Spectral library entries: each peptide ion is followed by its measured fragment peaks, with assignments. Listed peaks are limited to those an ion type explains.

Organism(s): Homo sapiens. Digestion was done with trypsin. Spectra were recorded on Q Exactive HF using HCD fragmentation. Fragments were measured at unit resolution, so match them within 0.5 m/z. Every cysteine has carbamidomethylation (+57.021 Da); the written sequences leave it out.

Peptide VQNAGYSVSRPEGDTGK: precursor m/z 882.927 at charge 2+
{"mz": 129.13, "i": 20} y1-H2O
{"mz": 136.12, "i": 18} Imm-Y
{"mz": 147.16, "i": 26} y1
{"mz": 186.13, "i": 30} y2-H2O
{"mz": 204.13, "i": 36} y2
{"mz": 211.19, "i": 34} b2-NH3
{"mz": 228.21, "i": 82} b2
{"mz": 305.19, "i": 37} y3
{"mz": 314.26, "i": 32} a3
{"mz": 325.25, "i": 19} b3-NH3
{"mz": 342.22, "i": 53} b3
{"mz": 413.31, "i": 13} b4
{"mz": 430.25, "i": 14} y8²⁺
{"mz": 477.15, "i": 31} y5
{"mz": 478.20, "i": 12} y5 13C
{"mz": 588.23, "i": 13} y6-H2O
{"mz": 677.10, "i": 12} y13²⁺
{"mz": 703.33, "i": 32} y7
{"mz": 712.37, "i": 11} y14²⁺
{"mz": 946.51, "i": 50} y9
{"mz": 1045.59, "i": 34} y10
{"mz": 1062.59, "i": 20} b10
{"mz": 1114.52, "i": 12} y11-H2O
{"mz": 1132.58, "i": 80} y11
{"mz": 1133.59, "i": 16} y11 13C
{"mz": 1295.58, "i": 48} y12
{"mz": 1296.56, "i": 12} y12 13C
{"mz": 1335.66, "i": 13} y13-NH3
{"mz": 1352.75, "i": 100} y13
{"mz": 1353.66, "i": 28} y13 13C
{"mz": 1405.78, "i": 17} y14-H2O
{"mz": 1423.69, "i": 47} y14
{"mz": 1424.60, "i": 13} y14 13C
{"mz": 1537.84, "i": 18} y15
Est. probability: 99%